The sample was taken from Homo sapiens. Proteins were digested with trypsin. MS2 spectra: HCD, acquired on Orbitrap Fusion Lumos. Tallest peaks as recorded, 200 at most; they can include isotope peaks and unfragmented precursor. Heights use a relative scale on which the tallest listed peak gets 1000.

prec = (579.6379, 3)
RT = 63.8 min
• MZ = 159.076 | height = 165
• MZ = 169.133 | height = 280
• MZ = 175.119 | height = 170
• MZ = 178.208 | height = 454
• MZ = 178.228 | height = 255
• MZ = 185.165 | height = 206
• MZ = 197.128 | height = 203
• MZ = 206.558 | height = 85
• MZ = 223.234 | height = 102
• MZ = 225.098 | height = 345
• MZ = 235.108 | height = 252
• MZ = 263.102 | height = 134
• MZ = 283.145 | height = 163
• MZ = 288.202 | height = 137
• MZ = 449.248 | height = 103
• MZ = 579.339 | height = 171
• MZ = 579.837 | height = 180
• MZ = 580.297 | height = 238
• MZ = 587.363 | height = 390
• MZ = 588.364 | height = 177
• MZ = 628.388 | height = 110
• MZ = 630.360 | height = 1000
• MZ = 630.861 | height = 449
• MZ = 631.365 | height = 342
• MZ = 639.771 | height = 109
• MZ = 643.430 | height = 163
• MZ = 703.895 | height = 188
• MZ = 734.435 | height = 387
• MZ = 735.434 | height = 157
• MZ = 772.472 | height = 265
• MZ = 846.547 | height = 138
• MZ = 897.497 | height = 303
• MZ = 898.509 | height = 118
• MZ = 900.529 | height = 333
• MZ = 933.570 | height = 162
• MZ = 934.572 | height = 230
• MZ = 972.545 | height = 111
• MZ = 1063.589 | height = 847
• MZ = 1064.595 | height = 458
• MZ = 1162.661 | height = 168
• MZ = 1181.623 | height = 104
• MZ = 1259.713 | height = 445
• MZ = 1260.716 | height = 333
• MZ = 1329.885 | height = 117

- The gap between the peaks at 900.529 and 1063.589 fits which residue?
  The two peaks differ by 163.060; this matches tyrosine (Y), residue mass 163.063.

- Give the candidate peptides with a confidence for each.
  ASDGFPVYQEK[GG]IIR
Estimated probability: 99%
Other candidates: none

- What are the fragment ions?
  175.119  y1
288.202  y2
643.430  y4
772.472  y5
900.529  y6
1063.589  y7
1162.661  y8
1259.713  y9
630.360  y9(2+)
703.895  y10(2+)
159.076  b2
169.133  internal PV-CO
197.128  internal PV
630.861  y9(2+) 13C
631.365  y9(2+) 13C2
1064.595  y7 13C
1260.716  y9 13C

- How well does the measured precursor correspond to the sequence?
  The mass error is +1.5 ppm, as the calculated m/z is 579.6371.

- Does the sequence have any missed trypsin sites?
  Missed cleavages: none.

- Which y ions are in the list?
  y1, y2, y4, y5, y6, y7, y8, y9 and y10.